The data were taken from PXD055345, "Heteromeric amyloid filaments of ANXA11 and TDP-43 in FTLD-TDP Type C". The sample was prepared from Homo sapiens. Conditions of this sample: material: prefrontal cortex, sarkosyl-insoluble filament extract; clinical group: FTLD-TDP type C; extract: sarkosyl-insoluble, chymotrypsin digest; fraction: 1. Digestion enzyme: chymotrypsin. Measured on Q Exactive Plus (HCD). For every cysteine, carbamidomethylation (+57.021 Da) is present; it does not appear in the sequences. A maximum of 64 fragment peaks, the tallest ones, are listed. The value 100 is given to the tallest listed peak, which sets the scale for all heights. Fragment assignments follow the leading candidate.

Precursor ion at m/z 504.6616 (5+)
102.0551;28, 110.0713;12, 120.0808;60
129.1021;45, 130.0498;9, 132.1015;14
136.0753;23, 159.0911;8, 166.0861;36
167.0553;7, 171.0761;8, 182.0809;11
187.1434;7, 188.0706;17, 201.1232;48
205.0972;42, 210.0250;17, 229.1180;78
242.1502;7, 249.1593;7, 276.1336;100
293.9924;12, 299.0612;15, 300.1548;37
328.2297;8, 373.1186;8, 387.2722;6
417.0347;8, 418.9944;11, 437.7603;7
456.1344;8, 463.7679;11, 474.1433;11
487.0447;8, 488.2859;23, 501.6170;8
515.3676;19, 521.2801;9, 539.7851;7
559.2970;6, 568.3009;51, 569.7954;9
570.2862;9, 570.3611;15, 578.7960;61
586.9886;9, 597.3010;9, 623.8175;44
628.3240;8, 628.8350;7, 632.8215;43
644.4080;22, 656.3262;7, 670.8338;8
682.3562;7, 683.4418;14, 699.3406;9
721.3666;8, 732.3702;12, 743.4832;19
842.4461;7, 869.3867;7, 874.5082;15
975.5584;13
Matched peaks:
132.1015 y1 +L
387.2722 y3 +RV
515.3676 y4 +K
644.4080 y5 +E
743.4832 y6 +V
874.5082 y7 +M
437.7603 y7(2+)
975.5584 y8 +T
488.2859 y8(2+)
568.3009 y9(2+) +C
632.8215 y10(2+) +E
682.3562 y11(2+) +V
129.1021 b2(2+) +KK
570.3611 b5 +DVV
683.4418 b6 +I
463.7679 b8(2+) +QD
521.2801 b9(2+) +D
578.7960 b10(2+) +D
628.3240 b11(2+) +V
559.2970 y9-H2O(2+)
623.8175 y10-H2O(2+)
569.7954 b10-H2O(2+)
570.2862 b10-NH3(2+)
474.1433 int. QDDD
102.0551 Imm-E
Ranked matches:
1) KKDVVIQDDDVECTMVEKRVL (99%)
Modified residues: only the fixed ones
Molecular formula: C106H183N29O37S2
Theoretical neutral mass: 2518.2771 Da
Precursor mass error: -2.2 ppm
Observed mass: 2518.272 Da
Order not shown by the fragments: D3-V5, Q7-D8, R19-V20